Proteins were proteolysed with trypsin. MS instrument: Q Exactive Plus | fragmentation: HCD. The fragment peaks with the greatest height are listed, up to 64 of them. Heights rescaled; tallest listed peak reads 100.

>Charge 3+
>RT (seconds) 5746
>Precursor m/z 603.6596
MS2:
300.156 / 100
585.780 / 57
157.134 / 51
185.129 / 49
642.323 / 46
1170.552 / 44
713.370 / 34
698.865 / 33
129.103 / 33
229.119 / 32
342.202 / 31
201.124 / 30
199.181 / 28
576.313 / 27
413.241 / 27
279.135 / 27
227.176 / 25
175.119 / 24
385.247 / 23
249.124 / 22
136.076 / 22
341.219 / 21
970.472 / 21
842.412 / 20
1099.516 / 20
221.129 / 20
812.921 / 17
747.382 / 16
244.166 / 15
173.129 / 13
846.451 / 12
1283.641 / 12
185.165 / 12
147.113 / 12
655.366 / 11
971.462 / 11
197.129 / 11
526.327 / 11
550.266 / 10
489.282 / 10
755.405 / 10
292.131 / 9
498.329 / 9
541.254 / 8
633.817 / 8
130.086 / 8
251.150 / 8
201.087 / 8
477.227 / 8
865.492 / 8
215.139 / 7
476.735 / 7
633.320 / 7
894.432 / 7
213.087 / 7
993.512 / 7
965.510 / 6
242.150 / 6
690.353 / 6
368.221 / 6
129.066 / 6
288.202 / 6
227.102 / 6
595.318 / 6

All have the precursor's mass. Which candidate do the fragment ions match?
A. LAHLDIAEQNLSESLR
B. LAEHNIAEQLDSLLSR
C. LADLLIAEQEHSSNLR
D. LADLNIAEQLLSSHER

C; LADLLIAEQEHSSNLR.

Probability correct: 99%
Fragment annotation: 157.134: a(2) | 175.119: y(1) | 185.129: b(2) | 199.181: internal-LL-CO | 201.087: internal-AE | 201.124: internal-DL-CO | 227.176: internal-LL | 229.119: internal-DL | 288.202: y(2) | 300.156: b(3) | 342.202: internal-DLL | 385.247: a(4) | 413.241: b(4) | 476.735: y(8)-H2O^2+ | 477.227: y(8)-NH3^2+ | 489.282: y(4) | 498.329: a(5) | 526.327: b(5) | 541.254: y(9)-H2O^2+ | 550.266: y(9)^2+ | 576.313: y(5) | 585.780: y(10)^2+ | 633.320: y(11)-H2O^2+ | 633.817: y(11)-H2O^2+ M+1 | 642.323: y(11)^2+ | 690.353: y(12)-NH3^2+ | 698.865: y(12)^2+ | 713.370: y(6) | 755.405: y(13)^2+ | 812.921: y(14)^2+ | 842.412: y(7) | 970.472: y(8) | 1099.516: y(9) | 1170.552: y(10) | 1283.641: y(11)